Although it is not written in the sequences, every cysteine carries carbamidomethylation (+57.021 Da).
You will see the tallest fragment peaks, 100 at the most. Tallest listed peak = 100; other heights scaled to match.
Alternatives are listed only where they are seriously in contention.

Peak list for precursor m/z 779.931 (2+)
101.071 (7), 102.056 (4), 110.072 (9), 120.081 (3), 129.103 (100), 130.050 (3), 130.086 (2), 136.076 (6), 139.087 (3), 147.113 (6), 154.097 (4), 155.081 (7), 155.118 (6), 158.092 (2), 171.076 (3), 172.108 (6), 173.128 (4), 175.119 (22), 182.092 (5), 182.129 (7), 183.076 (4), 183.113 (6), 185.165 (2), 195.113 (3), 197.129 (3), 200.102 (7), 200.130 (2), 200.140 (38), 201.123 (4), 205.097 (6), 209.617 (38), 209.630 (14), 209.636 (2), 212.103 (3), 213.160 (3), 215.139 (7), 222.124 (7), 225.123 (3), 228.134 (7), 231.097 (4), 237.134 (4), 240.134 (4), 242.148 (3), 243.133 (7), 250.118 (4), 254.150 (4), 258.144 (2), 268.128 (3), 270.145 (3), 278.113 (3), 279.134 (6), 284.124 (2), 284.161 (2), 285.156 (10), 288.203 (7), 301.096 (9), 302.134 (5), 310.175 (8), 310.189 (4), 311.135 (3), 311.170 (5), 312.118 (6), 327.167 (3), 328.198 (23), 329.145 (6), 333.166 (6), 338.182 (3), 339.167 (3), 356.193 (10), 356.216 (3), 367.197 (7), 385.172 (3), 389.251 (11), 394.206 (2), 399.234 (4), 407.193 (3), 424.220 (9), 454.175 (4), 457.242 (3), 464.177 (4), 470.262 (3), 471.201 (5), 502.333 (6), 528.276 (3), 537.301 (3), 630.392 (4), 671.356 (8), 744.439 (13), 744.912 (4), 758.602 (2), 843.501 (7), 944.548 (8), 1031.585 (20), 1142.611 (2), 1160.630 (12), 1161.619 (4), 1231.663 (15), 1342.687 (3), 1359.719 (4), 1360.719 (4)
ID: AKQAESTVNQLTIR
How sure: 99%
Mods: none
Bond coverage: 12 of 13
Neutral mass: 1557.847 Da
Order not fixed by the main ion series: A1-K2
Fragment assignments:
101.071 immonium Q
102.056 immonium E
158.092 y1-NH3
175.119 y1
182.129 b2-H2O
183.113 b2-NH3
200.140 b2
288.203 y2
310.189 b3-H2O
311.135 internal-QAE-H2O
311.170 b3-NH3
328.198 b3
329.145 internal-QAE
356.193 internal-NQL
389.251 y3
399.234 b4
457.242 internal-KQAE
502.333 y4
528.276 b5
630.392 y5
671.356 y12-H2O++
744.439 y6
843.501 y7
944.548 y8
1031.585 y9
1142.611 y10-H2O
1160.630 y10
1231.663 y11
1342.687 y12-NH3
1359.719 y12
1360.719 y12 isotope

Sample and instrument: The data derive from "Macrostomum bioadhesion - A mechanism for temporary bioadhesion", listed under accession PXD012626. organism=Macrostomum lignano. Digestion enzyme: trypsin. Recorded with HCD fragmentation (instrument: Q Exactive).